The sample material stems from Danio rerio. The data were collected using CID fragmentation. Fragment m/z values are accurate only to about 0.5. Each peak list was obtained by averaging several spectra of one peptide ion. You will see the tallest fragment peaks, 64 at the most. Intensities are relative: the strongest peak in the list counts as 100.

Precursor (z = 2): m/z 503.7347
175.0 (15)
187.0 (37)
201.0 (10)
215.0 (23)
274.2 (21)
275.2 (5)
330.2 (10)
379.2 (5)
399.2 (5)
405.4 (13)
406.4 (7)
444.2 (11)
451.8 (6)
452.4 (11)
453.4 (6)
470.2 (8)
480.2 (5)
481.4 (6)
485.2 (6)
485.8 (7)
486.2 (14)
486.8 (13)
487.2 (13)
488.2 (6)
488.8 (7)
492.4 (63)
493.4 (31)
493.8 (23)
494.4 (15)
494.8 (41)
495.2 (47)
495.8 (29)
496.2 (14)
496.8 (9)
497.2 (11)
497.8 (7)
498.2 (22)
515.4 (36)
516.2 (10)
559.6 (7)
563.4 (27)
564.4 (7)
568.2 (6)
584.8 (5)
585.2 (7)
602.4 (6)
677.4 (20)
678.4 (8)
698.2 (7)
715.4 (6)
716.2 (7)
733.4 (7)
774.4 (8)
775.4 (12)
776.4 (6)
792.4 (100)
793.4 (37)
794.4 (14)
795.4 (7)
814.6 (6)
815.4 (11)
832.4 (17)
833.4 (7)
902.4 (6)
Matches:
#1 DVDNASMVR 0.99
Mods: none
Intensity explained: 60%
Backbone bonds with an ion: 7 of 8
Residues whose order the peaks leave open: D1-V2
Identified fragments:
792.4 y7
492.4 y4
495.2 parent-H2O++
793.4 y7 M+1
187.0 a2
515.4 b5
563.4 y5
215.0 b2
498.2 b5-NH3
274.2 y2
677.4 y6
832.4 b8
175.0 y1
405.4 y3
775.4 y7-NH3
815.4 b8-NH3
444.2 b4
330.2 b3
774.4 y7-H2O
678.4 y6 M+1
585.2 b6-NH3
716.2 b7-NH3
733.4 b7
564.4 y5 M+1
833.4 b8 M+1
776.4 y7-NH3 M+1
715.4 b7-H2O
602.4 b6